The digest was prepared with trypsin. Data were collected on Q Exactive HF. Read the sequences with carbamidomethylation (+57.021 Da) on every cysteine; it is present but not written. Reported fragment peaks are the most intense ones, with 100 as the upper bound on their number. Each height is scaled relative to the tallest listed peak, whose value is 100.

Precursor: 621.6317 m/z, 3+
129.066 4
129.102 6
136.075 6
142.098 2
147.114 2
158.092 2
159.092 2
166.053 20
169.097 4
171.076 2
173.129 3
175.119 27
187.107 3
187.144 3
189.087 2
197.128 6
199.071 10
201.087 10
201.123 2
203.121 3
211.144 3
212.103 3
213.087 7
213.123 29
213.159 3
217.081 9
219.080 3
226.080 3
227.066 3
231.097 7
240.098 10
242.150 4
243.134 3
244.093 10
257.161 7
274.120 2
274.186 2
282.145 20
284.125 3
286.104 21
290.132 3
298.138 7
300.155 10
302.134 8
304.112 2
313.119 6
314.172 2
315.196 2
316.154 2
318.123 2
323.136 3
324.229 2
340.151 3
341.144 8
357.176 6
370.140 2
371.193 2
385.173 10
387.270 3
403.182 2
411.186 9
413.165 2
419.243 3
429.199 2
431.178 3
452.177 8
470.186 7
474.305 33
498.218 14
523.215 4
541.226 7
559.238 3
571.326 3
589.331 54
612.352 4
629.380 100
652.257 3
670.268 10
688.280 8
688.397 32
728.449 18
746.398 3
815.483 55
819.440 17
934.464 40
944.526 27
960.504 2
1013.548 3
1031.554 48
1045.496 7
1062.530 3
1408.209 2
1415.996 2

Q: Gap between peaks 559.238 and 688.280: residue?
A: The spacing comes out at 129.042. That corresponds to glutamate (E), residue mass 129.043.

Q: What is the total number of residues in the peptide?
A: The peptide is 16 residues long.

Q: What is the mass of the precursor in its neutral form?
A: Evaluating 3 × (m/z − 1.00728) gives 1861.873 Da.

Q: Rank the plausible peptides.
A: EQTEAELQDMVDSIVR
Chance of being right: 99%

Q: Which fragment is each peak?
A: 589.33 y5+, 934.46 y8+, 474.31 y4+, 688.40 y6+, 175.12 y1+, 819.44 y7+, 670.27 b6-H2O+, 240.10 b2-H2O+, 302.13 internal TEA, 688.28 b6+, 341.14 b3-H2O+, 541.23 b5-H2O+, 257.16 y2-NH3+, 470.19 b4-H2O+, 1045.50 y9-NH3+, 357.18 internal LQD, 1062.53 y9+, 387.27 y3+, 431.18 internal TEAE, 284.13 internal TEA-H2O, 559.24 b5+, 571.33 y5-H2O+, 274.19 y2+, 371.19 internal ELQ, 314.17 internal AEL, 158.09 y1-NH3+

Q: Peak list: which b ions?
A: b5 and b6.

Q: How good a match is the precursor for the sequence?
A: By calculation the m/z is 621.6315, which means an error of +0.3 ppm.

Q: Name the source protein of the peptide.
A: Phosphoglucomutase (DPMN_117174, A0A9D4KQ52), residues 642 to 657.